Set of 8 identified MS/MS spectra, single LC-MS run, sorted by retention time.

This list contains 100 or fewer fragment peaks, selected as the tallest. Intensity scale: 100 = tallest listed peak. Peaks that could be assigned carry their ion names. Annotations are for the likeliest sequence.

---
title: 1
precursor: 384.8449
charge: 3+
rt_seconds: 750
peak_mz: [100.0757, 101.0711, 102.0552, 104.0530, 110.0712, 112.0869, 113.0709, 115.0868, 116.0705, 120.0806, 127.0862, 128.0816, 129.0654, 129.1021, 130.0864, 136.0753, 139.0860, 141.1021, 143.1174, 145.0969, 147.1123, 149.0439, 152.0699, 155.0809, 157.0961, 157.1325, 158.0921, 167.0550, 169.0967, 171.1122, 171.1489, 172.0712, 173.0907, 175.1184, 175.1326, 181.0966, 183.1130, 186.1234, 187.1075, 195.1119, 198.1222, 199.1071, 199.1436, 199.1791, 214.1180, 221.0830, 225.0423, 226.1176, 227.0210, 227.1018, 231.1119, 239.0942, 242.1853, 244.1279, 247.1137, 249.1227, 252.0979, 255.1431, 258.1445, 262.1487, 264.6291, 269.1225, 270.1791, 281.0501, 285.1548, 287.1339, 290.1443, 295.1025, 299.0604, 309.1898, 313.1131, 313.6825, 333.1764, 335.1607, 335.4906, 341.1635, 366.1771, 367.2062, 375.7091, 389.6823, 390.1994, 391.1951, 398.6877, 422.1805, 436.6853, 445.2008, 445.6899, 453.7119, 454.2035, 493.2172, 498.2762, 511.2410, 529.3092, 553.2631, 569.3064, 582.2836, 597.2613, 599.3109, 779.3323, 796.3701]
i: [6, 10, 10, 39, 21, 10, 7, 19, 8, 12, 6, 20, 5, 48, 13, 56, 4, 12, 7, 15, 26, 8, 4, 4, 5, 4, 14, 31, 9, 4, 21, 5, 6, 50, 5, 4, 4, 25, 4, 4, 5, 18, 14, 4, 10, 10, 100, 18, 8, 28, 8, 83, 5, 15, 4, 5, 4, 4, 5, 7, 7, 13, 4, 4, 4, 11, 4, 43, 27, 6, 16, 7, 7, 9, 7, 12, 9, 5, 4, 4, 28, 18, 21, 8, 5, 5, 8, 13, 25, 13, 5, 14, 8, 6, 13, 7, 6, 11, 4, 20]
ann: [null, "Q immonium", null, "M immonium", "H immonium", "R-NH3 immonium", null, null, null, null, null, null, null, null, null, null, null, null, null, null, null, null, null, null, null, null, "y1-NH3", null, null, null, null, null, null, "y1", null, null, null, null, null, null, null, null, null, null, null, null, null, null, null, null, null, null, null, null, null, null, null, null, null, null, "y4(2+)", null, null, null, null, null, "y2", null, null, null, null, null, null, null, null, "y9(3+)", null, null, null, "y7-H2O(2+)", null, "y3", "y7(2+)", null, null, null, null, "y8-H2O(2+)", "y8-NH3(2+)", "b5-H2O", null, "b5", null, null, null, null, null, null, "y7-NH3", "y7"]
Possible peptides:
1. MPQGPNHTDR	very strong
Mods: none
Mass error: -1.1 ppm
Share of listed intensity explained: 22%
Probably co-isolated: KLQNDYGGEK, 3+, precursor 384.53. Ions: y1 147.1123, b2 242.1853, y3 333.1764, y4 390.1994, y5 553.2631, b5 599.3109

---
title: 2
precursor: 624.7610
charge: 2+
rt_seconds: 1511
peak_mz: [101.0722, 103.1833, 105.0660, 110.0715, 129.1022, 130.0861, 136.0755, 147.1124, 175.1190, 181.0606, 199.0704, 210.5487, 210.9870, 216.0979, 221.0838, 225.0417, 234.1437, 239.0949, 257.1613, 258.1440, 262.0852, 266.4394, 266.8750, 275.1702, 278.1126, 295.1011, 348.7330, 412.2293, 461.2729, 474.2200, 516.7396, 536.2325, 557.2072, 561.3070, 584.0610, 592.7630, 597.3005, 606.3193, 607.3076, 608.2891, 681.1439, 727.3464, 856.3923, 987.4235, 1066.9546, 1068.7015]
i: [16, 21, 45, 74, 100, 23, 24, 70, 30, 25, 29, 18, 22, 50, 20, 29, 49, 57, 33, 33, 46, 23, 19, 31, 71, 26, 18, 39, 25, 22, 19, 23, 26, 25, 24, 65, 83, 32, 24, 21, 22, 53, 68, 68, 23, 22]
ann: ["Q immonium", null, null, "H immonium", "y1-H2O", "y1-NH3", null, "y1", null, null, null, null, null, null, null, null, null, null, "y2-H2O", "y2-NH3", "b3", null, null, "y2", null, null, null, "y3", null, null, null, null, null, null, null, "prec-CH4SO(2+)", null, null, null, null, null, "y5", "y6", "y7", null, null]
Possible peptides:
1. GGM[Oxidation]MEEWHQK	very strong
Mods: oxidation on M3
Mass error: +0.9 ppm
Share of listed intensity explained: 43%

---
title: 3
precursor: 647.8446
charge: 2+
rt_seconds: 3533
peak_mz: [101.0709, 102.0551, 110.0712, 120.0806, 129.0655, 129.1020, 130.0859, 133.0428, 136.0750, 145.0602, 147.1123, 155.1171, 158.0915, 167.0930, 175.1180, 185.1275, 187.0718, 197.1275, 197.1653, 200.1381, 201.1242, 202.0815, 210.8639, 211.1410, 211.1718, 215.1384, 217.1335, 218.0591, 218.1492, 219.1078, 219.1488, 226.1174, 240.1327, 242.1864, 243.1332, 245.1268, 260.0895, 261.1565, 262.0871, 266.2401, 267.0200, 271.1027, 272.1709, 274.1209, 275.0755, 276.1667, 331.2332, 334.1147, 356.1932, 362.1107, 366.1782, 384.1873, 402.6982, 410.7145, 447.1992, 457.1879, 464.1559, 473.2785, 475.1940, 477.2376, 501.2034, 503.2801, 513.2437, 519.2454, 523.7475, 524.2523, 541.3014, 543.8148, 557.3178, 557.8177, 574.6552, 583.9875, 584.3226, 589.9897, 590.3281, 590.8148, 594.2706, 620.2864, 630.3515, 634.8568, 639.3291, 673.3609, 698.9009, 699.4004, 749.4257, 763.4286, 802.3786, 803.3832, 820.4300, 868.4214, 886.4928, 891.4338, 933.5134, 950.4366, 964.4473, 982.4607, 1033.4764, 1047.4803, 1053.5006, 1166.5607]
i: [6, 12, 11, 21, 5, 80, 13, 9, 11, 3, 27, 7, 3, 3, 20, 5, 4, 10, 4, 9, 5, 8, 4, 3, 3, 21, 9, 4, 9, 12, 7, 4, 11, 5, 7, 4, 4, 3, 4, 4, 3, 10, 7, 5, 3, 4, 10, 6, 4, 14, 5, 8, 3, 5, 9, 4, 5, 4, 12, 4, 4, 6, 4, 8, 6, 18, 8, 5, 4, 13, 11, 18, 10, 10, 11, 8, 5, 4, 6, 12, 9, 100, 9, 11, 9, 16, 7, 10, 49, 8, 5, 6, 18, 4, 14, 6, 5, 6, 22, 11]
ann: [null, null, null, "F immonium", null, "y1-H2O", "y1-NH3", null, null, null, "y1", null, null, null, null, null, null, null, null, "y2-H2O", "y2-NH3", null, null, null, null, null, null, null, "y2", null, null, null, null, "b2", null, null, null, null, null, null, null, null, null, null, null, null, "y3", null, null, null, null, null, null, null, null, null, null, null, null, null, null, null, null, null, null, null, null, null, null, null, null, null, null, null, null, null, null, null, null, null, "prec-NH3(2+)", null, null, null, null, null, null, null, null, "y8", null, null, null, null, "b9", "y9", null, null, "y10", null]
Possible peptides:
1. KLANGSMFDIAK	strong
Mods: none
Mass error: -0.4 ppm
Share of listed intensity explained: 24%
Probably co-isolated: SGGC[Carbamidomethyl]LFPVNSTR, 2+, precursor 647.81. Ions: b2 145.0602, y1 175.1180, b3 202.0815, y2 276.1667, b4 362.1107, b5 475.1940, y4 477.2376, y6 673.3609, y7 820.4300, y8 933.5134

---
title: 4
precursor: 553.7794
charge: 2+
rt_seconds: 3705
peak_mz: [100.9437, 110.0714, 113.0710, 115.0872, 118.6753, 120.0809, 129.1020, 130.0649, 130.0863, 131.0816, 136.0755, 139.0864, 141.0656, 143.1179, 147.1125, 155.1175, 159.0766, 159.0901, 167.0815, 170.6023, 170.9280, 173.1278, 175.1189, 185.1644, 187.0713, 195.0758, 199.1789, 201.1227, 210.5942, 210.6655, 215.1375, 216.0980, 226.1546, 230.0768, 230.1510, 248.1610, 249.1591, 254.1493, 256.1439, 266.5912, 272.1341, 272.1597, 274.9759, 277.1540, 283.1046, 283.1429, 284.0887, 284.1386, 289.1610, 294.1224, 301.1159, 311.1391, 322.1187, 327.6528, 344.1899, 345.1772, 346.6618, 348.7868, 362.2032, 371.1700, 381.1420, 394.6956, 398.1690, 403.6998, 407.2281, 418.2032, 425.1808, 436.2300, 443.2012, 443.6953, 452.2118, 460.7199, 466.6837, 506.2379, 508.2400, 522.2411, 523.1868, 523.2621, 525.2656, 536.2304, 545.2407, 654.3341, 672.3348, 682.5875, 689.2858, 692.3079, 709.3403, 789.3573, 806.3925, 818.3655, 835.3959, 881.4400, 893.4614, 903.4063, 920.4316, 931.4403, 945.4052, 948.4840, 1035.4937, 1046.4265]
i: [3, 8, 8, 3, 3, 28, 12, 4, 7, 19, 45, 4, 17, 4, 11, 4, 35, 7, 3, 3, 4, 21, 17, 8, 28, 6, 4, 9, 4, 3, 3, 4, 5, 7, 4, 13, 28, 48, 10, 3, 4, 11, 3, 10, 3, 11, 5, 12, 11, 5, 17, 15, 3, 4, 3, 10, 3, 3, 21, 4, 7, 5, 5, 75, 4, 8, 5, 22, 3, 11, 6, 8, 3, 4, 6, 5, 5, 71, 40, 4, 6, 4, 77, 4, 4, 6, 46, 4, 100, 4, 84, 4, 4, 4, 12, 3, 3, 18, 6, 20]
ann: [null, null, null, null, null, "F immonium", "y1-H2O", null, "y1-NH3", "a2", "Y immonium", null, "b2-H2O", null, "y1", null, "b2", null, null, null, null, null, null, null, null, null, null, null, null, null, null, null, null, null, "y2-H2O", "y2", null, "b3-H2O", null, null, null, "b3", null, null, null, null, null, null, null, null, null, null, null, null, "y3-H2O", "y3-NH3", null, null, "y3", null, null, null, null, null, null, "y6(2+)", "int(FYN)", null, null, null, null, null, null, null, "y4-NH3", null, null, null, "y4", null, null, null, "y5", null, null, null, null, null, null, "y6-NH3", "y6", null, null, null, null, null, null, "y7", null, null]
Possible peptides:
1. ASLYFYNTK	very strong
Mods: none
Mass error: -0.1 ppm
Share of listed intensity explained: 40%
Probably co-isolated: ADNPWSFNR, 2+, precursor 553.75. Ions: y1 175.1189, b2 187.0713, y2 289.1610, b3 301.1159, b4 398.1690, y3 436.2300, y4 523.2621, y5 709.3403, y6 806.3925, y7 920.4316

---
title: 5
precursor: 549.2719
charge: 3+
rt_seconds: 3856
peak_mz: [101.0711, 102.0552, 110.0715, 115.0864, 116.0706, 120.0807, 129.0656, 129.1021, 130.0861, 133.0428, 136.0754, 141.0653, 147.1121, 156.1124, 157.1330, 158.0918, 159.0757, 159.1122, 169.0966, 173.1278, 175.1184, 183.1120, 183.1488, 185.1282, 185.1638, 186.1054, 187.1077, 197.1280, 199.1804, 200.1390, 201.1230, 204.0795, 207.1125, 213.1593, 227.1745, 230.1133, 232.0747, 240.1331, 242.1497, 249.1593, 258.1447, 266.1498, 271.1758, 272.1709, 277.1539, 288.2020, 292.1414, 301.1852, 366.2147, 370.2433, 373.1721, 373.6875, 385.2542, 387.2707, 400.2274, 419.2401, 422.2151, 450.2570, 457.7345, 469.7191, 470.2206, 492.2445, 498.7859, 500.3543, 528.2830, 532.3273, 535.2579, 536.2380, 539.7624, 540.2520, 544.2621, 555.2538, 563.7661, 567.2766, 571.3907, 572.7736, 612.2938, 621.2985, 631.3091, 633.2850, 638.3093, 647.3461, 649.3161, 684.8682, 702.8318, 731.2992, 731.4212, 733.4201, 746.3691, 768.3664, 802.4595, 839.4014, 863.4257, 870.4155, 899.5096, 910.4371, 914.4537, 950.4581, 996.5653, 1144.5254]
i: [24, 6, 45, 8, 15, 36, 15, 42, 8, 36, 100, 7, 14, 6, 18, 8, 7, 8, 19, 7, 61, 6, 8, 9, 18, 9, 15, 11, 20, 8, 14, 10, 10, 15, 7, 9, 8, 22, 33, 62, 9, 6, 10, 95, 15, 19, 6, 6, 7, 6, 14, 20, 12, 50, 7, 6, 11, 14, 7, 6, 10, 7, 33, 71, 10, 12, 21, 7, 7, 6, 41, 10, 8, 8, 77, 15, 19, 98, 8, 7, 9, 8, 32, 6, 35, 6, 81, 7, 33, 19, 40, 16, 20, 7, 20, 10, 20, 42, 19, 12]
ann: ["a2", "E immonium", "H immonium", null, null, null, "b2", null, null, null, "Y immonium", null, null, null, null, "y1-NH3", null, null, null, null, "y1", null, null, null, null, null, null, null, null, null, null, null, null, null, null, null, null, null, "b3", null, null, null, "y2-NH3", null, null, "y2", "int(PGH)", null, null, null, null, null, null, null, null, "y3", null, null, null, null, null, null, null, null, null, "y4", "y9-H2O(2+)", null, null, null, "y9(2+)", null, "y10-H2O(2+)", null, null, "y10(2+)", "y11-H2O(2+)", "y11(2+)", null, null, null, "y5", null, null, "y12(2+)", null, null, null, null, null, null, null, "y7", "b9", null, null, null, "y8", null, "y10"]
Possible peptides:
1. GALYPGHSSEDIMLR	very strong
Mods: none
Mass error: +0.5 ppm
Share of listed intensity explained: 33%
Probably co-isolated: LYKEDPPAC[Carbamidomethyl]AIVLR, 3+, precursor 548.96. Ions: b2 277.1539, y3 387.2707, y4 500.3543, y5 571.3907, b5 649.3161, y6 731.4212, b6 746.3691, y7 802.4595, y8 899.5096, b8 914.4537, y9 996.5653

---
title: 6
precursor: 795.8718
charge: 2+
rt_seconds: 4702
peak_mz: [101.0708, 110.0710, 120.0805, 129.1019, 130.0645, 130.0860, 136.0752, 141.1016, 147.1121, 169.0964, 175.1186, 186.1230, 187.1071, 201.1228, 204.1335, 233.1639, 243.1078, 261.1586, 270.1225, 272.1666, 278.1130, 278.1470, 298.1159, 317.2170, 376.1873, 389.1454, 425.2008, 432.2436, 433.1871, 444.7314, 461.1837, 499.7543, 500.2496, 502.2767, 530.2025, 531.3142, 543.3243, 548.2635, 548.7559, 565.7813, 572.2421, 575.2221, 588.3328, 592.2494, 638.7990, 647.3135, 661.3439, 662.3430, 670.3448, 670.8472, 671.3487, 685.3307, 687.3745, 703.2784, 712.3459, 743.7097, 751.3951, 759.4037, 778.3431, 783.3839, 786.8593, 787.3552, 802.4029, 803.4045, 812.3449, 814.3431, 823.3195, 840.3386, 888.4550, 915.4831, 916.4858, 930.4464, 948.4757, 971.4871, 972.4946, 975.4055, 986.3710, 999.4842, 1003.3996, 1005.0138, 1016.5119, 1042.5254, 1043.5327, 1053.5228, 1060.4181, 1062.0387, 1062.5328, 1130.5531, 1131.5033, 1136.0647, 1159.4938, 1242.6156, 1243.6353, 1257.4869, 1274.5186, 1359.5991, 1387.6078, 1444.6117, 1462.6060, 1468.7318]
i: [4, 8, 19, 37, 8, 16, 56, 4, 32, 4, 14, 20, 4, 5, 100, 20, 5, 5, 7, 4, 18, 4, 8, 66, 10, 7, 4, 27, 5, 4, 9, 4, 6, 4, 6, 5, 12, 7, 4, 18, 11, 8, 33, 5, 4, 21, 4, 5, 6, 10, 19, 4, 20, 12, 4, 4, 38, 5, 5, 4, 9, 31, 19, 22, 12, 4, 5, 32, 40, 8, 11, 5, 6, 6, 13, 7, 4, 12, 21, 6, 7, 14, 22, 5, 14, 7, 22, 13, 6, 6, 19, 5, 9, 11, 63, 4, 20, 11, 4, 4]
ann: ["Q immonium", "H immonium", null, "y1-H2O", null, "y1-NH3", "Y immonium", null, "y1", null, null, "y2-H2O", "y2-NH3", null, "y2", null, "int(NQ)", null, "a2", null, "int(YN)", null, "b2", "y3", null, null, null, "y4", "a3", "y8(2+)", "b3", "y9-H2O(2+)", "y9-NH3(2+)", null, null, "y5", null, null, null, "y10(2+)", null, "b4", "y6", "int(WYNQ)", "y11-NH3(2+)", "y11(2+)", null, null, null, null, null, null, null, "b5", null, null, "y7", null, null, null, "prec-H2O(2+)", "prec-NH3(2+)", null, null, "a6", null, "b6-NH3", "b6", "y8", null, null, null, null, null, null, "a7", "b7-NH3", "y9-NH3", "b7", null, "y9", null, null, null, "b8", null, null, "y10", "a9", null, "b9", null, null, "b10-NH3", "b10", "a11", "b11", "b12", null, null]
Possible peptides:
1. [Gln->pyro-Glu]-QWYNQHYGVDIGK	very strong
Mods: cyclisation to pyroglutamate on the N-terminus
Mass error: +1.7 ppm
Share of listed intensity explained: 68%
Probably co-isolated: IFDLNRPDAPPTEIDGSPGTIR, 3+, precursor 794.41. Ions: y1 175.1186, b2 261.1586, b3 376.1873, y5 543.3243, y7 687.3745, y8 802.4029, y9 915.4831, b8 971.4871, b9 1042.5254

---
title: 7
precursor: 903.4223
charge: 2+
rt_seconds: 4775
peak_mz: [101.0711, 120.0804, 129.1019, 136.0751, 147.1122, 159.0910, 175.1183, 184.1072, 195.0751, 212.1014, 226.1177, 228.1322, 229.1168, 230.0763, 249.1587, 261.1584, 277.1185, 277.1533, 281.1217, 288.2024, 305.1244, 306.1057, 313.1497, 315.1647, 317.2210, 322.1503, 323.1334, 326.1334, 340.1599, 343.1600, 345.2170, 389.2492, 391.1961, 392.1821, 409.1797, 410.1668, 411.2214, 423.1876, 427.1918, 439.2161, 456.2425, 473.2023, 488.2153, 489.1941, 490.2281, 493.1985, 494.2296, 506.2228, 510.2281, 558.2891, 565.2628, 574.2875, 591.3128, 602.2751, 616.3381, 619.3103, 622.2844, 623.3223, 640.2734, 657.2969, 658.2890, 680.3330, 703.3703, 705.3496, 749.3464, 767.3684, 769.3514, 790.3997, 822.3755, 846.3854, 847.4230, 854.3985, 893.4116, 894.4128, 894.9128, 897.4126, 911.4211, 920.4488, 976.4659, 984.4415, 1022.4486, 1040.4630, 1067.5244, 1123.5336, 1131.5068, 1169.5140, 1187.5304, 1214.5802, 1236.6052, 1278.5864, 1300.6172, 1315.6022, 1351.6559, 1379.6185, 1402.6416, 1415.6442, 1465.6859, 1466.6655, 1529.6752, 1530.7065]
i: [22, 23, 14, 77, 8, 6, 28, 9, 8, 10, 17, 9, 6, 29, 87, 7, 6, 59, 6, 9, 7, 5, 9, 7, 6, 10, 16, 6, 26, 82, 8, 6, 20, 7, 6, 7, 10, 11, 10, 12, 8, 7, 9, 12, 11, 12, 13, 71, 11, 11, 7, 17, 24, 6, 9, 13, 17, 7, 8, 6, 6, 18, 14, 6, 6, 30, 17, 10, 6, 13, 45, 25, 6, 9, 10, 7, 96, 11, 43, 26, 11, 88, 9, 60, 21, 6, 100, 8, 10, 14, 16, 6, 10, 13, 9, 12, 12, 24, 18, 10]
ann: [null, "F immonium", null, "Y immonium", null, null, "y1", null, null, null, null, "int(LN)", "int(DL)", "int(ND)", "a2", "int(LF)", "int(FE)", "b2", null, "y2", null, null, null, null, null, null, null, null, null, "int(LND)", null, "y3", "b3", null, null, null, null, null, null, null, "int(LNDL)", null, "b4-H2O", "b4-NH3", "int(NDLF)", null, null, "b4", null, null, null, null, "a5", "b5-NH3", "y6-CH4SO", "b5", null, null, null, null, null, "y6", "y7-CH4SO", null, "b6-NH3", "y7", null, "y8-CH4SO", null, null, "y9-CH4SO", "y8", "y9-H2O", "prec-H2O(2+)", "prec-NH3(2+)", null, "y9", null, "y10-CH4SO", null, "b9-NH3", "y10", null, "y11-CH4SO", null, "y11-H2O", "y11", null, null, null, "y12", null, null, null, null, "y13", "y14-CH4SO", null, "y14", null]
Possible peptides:
1. YLNDLFEGSSGSM[Oxidation]TLR	very strong
Mods: oxidation on M13
Mass error: -0.1 ppm
Share of listed intensity explained: 67%

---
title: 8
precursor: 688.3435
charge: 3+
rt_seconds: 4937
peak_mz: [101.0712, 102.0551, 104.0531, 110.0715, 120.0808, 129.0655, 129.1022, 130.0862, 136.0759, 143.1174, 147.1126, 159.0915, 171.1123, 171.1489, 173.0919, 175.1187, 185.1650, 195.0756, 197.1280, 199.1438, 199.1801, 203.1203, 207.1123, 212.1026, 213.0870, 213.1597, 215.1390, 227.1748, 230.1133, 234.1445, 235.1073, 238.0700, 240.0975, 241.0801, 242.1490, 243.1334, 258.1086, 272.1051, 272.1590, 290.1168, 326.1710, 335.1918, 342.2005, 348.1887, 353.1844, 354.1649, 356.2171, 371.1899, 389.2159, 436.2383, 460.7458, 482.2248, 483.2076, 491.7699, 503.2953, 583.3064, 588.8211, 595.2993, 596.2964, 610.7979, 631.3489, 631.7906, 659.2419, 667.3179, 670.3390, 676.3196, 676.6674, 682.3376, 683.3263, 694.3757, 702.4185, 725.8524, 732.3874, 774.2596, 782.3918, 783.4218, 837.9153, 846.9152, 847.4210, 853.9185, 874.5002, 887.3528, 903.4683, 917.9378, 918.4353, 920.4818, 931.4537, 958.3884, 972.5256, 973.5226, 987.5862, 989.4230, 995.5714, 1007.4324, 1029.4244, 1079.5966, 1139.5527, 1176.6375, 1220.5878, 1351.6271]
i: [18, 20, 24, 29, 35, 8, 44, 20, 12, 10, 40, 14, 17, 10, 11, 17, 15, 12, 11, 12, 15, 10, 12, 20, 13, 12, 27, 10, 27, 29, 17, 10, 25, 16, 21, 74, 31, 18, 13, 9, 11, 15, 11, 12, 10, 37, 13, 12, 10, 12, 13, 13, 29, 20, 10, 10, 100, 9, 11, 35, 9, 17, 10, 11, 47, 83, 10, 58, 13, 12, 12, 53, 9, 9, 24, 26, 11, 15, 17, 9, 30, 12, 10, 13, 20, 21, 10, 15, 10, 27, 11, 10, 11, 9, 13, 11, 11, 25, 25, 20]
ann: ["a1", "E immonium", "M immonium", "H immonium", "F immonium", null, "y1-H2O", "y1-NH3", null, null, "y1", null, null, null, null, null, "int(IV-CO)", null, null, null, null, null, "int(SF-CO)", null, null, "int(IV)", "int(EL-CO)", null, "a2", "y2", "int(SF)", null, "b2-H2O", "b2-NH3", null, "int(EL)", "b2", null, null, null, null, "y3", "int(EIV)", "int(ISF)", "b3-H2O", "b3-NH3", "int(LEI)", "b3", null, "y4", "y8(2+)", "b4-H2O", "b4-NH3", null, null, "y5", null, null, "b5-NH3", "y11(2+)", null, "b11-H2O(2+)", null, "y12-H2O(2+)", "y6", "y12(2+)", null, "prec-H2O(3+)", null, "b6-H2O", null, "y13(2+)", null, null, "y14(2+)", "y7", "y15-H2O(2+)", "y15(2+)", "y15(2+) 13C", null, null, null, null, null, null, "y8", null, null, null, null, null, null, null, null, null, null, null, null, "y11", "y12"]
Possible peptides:
1. QELEIVMGNEHISFTTSK	very strong
Mods: none
Mass error: +2.2 ppm
Share of listed intensity explained: 61%

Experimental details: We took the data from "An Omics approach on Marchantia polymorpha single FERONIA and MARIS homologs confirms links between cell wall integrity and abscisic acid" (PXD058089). Taxon: Marchantia polymorpha. Recorded for this sample: run type: fraction series; material: thallus with rhizoids; pooled conditions: Tak-1, Tak-2, Mpfer-1, Mpmri-1; extract: strong cation exchange fractionation; fraction: SCX fraction 8. Digestion: trypsin. The fragmentation method was HCD, and the measurements were made on Q Exactive Plus.